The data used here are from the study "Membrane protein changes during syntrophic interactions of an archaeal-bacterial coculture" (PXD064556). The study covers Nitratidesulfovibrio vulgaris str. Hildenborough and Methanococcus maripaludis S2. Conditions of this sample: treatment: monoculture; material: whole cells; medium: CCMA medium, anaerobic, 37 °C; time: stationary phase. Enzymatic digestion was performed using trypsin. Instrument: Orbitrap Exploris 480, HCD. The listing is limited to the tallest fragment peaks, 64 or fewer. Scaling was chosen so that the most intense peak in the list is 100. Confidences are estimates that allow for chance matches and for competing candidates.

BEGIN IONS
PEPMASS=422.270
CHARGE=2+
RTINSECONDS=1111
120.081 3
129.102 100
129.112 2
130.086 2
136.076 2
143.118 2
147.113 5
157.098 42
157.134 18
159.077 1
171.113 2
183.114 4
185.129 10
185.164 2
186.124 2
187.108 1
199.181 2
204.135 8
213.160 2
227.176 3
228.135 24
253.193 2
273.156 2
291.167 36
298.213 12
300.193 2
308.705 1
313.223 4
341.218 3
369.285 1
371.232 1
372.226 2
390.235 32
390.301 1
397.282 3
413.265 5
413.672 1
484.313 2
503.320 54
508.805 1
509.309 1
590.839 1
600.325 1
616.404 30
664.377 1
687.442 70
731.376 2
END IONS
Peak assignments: 129.102 -> a2 | 130.086 -> y1-NH3 | 143.118 -> int VA-CO | 147.113 -> y1 | 157.098 -> b2 | 157.134 -> int AI-CO | 171.113 -> int VA | 185.129 -> int AI | 185.164 -> int IV-CO | 186.124 -> y2-H2O | 187.108 -> y2-NH3 | 199.181 -> int II-CO | 204.135 -> y2 | 213.160 -> int IV | 227.176 -> int II | 228.135 -> b3 | 273.156 -> y3-H2O | 291.167 -> y3 | 298.213 -> int AII | 300.193 -> y6-NH3 2+ | 308.705 -> y6 2+ | 313.223 -> a4 | 341.218 -> b4 | 372.226 -> y4-H2O | 390.235 -> y4 | 397.282 -> int VAII | 413.265 -> precursor-H2O 2+ | 503.320 -> y5 | 616.404 -> y6 | 687.442 -> y7
Best match: GVAIIVSGK [0.99]
Elemental formula: C38H70N10O11
Intensity explained: 94%
Bonds covered: 7 of 8
Protein's organism: Methanococcus maripaludis